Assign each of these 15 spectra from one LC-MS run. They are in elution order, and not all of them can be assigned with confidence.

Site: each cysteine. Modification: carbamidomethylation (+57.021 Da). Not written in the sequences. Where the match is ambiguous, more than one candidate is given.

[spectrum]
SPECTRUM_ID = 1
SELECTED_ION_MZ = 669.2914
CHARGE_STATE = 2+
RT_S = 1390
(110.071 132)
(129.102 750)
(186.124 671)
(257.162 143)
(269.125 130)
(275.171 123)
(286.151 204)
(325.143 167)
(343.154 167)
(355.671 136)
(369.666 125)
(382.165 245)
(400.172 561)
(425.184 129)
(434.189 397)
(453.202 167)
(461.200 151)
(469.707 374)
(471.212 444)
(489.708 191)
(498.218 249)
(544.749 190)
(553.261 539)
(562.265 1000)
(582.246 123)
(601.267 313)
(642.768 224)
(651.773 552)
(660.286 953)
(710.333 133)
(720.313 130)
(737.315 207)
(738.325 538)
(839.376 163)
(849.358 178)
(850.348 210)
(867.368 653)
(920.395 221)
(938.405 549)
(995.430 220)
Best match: no confident match

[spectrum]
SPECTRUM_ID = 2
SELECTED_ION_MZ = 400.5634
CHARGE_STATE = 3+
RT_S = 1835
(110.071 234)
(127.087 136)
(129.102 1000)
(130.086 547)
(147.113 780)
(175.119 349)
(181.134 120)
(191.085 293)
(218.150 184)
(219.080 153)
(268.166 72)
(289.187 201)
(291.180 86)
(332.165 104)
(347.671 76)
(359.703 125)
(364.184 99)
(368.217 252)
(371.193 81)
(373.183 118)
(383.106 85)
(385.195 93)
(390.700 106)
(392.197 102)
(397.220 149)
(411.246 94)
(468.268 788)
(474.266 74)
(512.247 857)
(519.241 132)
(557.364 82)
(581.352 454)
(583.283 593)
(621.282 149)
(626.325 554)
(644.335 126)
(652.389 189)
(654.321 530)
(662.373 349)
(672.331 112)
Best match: none found
Some peaks fit a peptide that may have been co-isolated: M[Oxidation]AIGHVR (2+), giving y1 175.119, b2 219.080, b3 332.165, y3 411.246, y4 468.268, y5 581.352, y6 652.389

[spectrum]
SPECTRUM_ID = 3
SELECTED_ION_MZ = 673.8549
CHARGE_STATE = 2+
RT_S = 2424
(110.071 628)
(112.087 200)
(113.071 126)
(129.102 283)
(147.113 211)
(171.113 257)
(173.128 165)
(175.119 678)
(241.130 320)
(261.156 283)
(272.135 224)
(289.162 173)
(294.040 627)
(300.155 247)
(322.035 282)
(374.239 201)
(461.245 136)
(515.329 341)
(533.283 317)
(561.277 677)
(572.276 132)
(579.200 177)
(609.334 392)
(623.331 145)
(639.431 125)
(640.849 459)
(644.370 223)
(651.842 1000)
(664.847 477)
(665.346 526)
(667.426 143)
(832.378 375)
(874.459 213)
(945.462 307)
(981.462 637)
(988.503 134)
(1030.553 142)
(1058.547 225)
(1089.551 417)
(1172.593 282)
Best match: not identified

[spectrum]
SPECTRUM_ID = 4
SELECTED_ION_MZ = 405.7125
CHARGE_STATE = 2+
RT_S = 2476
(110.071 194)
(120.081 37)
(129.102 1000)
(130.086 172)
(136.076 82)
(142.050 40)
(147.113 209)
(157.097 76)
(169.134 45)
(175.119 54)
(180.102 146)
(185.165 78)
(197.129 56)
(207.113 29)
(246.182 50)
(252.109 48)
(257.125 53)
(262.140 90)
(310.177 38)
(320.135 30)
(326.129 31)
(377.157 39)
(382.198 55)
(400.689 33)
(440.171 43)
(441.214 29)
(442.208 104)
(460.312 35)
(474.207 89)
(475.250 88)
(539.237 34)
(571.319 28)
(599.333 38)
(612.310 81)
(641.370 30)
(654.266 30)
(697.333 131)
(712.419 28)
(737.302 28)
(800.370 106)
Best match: LGAQMYK (prob. 80%)
What each peak is:
129.102 y1-H2O
130.086 y1-NH3
136.076 imm(Y)
147.113 y1
310.177 y2
441.214 y3
697.333 y6

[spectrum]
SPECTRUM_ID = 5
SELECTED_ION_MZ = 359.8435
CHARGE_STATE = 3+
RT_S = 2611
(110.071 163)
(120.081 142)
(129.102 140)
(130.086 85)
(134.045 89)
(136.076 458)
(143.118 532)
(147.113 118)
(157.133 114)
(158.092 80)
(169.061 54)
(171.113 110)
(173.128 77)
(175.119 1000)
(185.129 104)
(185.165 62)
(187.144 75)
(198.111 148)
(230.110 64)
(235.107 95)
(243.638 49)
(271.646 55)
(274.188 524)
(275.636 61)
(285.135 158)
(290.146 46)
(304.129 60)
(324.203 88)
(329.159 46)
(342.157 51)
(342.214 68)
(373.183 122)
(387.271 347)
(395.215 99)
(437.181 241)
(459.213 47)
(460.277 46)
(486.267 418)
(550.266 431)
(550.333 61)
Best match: KGSSDENNVK (prob. 15%) / TLCDHYLR (prob. 15%)
Different peptides fit this precursor.
What each peak is for the leading candidate:
129.102 y1-H2O
130.086 y1-NH3
147.113 y1
342.214 y3-H2O

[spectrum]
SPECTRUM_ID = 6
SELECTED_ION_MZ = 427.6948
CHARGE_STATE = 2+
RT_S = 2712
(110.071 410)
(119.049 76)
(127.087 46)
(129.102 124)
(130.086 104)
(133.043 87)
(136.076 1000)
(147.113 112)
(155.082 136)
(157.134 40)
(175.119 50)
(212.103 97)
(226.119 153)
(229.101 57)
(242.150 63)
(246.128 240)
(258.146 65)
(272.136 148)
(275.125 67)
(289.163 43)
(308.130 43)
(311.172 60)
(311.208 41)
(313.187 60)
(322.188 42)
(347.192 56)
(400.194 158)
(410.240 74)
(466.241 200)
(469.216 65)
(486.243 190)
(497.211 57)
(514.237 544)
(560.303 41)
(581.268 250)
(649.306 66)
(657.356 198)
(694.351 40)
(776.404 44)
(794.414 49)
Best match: none found
Some peaks fit a peptide that may have been co-isolated: RDQNYPGAIAIHHPNVAEK (5+), giving y1 147.113, b2 272.136, y3 347.192, b3 400.194, b4 514.237, y5 560.303, y6 657.356, y7 794.414

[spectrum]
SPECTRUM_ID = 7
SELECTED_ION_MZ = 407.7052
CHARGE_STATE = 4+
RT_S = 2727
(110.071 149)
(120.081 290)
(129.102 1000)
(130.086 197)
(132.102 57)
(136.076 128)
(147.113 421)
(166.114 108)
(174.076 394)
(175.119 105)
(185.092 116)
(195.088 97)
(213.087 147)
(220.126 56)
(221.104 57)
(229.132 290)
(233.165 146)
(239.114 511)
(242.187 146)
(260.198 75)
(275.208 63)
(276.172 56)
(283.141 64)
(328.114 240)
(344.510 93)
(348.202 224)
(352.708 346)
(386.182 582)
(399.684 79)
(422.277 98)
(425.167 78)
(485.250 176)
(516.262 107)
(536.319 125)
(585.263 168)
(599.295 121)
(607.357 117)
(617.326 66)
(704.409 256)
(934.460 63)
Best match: unassigned

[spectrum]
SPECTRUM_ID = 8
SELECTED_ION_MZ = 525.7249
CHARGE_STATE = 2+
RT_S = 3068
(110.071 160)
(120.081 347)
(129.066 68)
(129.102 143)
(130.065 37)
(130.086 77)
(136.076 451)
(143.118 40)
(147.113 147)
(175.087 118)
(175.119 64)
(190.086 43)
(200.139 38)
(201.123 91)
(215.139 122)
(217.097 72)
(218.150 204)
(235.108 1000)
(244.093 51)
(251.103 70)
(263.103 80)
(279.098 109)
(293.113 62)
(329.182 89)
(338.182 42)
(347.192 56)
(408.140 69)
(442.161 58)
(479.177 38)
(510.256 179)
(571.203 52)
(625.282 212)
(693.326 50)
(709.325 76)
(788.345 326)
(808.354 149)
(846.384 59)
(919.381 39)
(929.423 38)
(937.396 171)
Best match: DFYDYEAK (prob. 98%)
Mods: none; Precursor mass error: +1.0 ppm; Bond coverage: 6 of 7; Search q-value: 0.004; Residues the ladder does not order: D1-F2
What each peak is:
120.081 imm(F)
129.102 y1-H2O
130.086 y1-NH3
136.076 imm(Y)
147.113 y1
200.139 y2-H2O
201.123 y2-NH3
218.150 y2
235.108 a2
251.103 internal-YD-CO
263.103 b2
279.098 internal-YD
293.113 internal-YE
329.182 y3-H2O
347.192 y3
408.140 internal-DYE
442.161 internal-YDY
479.177 internal-DYEA
510.256 y4
571.203 internal-YDYE
625.282 y5
788.345 y6

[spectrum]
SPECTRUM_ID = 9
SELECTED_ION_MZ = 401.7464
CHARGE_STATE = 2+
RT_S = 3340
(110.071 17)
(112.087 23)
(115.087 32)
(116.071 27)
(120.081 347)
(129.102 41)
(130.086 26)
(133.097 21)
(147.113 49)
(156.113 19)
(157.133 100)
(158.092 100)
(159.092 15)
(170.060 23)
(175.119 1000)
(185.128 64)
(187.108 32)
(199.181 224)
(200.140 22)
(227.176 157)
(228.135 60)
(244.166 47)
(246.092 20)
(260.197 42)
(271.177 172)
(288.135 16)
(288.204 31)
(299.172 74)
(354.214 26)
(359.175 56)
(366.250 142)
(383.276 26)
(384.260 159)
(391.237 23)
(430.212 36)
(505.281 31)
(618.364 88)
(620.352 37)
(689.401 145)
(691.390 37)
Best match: IALNMIK (prob. 98%)
Mods: none; Precursor mass error: +0.0 ppm; Bond coverage: 6 of 6; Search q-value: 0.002; Residues the ladder does not order: none
What each peak is:
129.102 y1-H2O
130.086 y1-NH3
147.113 y1
157.133 a2
185.128 b2
260.197 y2
391.237 y3
505.281 y4
618.364 y5
689.401 y6

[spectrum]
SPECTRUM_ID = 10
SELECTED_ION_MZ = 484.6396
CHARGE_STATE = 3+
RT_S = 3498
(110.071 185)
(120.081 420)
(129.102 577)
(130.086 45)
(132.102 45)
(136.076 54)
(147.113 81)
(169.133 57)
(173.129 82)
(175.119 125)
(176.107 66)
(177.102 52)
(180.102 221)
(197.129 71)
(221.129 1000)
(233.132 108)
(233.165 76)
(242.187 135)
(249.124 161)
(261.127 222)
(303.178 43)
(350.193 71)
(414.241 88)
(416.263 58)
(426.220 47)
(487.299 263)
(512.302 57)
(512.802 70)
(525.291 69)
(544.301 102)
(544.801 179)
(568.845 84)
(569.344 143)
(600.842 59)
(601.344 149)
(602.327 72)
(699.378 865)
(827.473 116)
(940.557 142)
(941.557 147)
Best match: no peptide assigned
Some peaks fit a peptide that may have been co-isolated: TFLM[Oxidation]LKPDAIQR (3+), giving y1 175.119, b2 249.124, y2 303.178, y3 416.263, y4 487.299, y5 602.327, y6 699.378, y7 827.473, y8 940.557

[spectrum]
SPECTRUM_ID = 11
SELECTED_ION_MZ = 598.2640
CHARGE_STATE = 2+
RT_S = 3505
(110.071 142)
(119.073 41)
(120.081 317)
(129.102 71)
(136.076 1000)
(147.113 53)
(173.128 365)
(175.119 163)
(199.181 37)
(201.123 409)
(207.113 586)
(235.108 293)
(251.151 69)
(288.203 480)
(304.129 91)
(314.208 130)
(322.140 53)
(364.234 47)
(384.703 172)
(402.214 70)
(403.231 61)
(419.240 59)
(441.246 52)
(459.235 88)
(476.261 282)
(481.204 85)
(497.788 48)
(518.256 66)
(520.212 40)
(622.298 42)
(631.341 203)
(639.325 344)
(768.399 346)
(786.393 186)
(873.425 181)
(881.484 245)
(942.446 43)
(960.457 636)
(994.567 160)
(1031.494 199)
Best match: no reliable match
Some peaks fit a peptide that may have been co-isolated: YASSFYGPFR (2+), giving y1 175.119, b2 235.108, b3 322.140, y3 419.240, y4 476.261, y5 639.325, y6 786.393, y7 873.425, y8 960.457, y9 1031.494

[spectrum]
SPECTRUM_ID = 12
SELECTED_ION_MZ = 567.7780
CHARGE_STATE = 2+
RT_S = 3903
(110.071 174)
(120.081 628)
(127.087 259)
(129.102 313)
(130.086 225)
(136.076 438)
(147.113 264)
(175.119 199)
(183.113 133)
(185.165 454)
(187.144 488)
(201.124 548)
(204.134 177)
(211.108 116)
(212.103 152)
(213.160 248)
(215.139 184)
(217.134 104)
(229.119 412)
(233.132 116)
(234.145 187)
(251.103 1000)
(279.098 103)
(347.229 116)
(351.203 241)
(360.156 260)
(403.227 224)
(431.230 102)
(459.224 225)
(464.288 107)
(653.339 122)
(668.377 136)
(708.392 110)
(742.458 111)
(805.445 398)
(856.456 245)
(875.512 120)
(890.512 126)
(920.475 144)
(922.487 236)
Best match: no peptide assigned

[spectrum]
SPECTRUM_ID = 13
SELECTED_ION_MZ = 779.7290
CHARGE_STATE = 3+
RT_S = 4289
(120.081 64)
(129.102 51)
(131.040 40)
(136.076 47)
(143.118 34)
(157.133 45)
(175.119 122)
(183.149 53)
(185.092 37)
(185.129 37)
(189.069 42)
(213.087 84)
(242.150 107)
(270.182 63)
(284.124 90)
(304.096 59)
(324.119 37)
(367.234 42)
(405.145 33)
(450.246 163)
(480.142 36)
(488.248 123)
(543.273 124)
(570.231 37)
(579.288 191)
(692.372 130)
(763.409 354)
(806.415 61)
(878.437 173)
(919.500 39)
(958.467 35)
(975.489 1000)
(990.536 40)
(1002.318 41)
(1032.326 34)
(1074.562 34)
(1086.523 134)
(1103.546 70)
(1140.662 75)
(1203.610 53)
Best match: GVLVASDPGESTAYALFQLQDR (prob. 60%)
What each peak is:
120.081 imm(F)
129.102 a2
136.076 imm(Y)
175.119 y1
270.182 b3
806.415 y6
919.500 y7
990.536 y8

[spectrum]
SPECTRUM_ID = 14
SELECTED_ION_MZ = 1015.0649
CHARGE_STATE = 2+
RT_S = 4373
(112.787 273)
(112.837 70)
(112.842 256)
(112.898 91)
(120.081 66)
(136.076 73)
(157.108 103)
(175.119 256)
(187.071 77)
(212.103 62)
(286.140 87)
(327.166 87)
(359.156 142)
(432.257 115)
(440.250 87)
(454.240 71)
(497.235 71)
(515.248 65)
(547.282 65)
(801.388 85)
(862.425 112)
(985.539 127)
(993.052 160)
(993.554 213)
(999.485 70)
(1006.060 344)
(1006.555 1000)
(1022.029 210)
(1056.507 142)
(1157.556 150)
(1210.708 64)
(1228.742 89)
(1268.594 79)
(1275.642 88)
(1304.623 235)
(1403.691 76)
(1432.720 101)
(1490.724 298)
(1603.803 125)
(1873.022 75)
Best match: no peptide assigned

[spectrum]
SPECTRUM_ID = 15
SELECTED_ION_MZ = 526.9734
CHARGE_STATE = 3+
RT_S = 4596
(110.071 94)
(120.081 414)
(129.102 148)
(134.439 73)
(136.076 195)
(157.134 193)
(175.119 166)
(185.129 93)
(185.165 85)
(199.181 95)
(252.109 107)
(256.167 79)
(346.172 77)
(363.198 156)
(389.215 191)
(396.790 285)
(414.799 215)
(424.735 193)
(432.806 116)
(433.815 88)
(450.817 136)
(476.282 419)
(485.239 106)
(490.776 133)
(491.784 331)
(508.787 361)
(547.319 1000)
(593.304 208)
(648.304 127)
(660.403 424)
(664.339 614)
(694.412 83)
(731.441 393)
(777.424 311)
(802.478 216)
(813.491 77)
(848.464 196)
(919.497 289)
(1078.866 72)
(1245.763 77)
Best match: HNILDALAAIALTSR (prob. 90%)
Mods: none; Precursor mass error: +6.0 ppm; Bond coverage: 10 of 14; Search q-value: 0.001; Residues the ladder does not order: H1-N2, I3-D5, T13-S14
What each peak is:
110.071 imm(H)
157.134 internal-AL-CO
175.119 y1
185.129 internal-AL
252.109 b2
256.167 internal-ALA
346.172 y3-NH3
363.198 y3
389.215 b7^2
424.735 b8^2
476.282 y4
547.319 y5
593.304 b5
660.403 y6
664.339 b6
731.441 y7
777.424 b7
802.478 y8
848.464 b8
919.497 b9

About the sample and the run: The sample derives from Dehalobacter restrictus. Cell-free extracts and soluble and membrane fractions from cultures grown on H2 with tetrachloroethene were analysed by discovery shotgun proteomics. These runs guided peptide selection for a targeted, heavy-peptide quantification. Protein cleavage by trypsin. Acquisition details: instrument Orbitrap Exploris 480, fragmentation HCD.